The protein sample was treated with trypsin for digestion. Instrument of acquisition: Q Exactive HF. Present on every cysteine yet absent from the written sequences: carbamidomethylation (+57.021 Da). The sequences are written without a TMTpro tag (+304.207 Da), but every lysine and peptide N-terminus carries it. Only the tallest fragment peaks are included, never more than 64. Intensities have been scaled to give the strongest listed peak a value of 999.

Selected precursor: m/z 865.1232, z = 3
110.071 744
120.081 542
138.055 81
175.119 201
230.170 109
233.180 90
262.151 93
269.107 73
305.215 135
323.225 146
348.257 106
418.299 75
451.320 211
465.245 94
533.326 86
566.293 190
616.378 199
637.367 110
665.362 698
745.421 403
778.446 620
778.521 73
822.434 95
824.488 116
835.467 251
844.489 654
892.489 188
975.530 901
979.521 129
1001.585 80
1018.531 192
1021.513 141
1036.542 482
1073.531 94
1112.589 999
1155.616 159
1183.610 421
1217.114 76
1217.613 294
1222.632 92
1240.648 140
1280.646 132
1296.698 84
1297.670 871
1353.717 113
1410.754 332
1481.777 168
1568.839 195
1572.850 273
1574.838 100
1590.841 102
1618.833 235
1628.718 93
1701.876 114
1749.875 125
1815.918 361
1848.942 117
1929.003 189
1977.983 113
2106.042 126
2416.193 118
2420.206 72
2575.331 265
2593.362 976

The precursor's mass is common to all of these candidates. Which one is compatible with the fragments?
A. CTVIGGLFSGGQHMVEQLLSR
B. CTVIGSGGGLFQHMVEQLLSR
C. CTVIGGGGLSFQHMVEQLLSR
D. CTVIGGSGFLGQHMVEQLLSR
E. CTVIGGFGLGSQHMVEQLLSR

Answer: D, CTVIGGSGFLGQHMVEQLLSR. Matched b and y ion counts: 26 for A, 24 for B, 24 for C, 30 for D and 24 for E.

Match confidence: very strong
Fragment assignments: 110.071 immonium H; 120.081 immonium F; 175.119 y1; 262.151 y2; 269.107 int. HM; 305.215 tag ion; 465.245 b1; 566.293 b2; 616.378 y5; 637.367 a3; 665.362 b3; 745.421 y6; 778.446 b4; 835.467 b5; 844.489 y7; 892.489 b6; 975.530 y8; 979.521 b7; 1018.531 b8-H2O; 1036.542 b8; 1112.589 y9; 1155.616 a9; 1183.610 b9; 1222.632 y10-H2O; 1240.648 y10; 1280.646 y11-NH3; 1296.698 b10; 1297.670 y11; 1353.717 b11; 1410.754 y12; 1481.777 b12; 1590.841 a13; 1618.833 b13; 1701.876 y15; 1749.875 b14; 1815.918 y17; 1848.942 b15; 1929.003 y18; 1977.983 b16; 2106.042 b17; 2593.362 parent